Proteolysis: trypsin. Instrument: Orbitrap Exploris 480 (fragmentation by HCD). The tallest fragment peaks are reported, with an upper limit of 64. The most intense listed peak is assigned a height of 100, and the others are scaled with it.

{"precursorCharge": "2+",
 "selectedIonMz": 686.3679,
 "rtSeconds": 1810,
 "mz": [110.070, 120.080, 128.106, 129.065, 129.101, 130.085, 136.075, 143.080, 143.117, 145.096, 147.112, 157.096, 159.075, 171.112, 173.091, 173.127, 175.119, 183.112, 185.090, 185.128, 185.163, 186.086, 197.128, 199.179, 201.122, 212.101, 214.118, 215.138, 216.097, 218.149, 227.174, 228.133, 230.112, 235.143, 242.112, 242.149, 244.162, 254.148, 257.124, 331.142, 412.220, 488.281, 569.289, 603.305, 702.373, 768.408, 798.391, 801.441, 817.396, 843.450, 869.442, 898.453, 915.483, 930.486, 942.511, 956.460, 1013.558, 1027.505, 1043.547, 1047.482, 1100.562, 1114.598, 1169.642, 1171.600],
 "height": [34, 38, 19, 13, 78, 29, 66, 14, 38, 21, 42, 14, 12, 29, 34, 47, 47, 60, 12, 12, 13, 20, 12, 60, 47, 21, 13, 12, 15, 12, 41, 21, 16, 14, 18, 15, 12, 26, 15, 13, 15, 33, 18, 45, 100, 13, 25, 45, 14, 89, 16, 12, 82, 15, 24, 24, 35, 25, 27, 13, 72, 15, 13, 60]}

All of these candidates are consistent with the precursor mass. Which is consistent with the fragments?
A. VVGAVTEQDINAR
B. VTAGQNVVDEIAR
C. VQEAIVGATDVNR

Option B, VTAGQNVVDEIAR.

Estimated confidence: 0.99
Annotation: 173.127 (a_2); 175.119 (y_1); 183.112 (b_2-18); 201.122 (b_2); 212.101 (internal-TAG-18); 230.112 (internal-TAG); 244.162 (a_3); 254.148 (b_3-18); 257.124 (internal-AGQ); 488.281 (y_4); 603.305 (y_5); 702.373 (y_6); 801.441 (y_7); 898.453 (y_8-17); 915.483 (y_8); 1043.547 (y_9); 1100.562 (y_10); 1171.600 (y_11)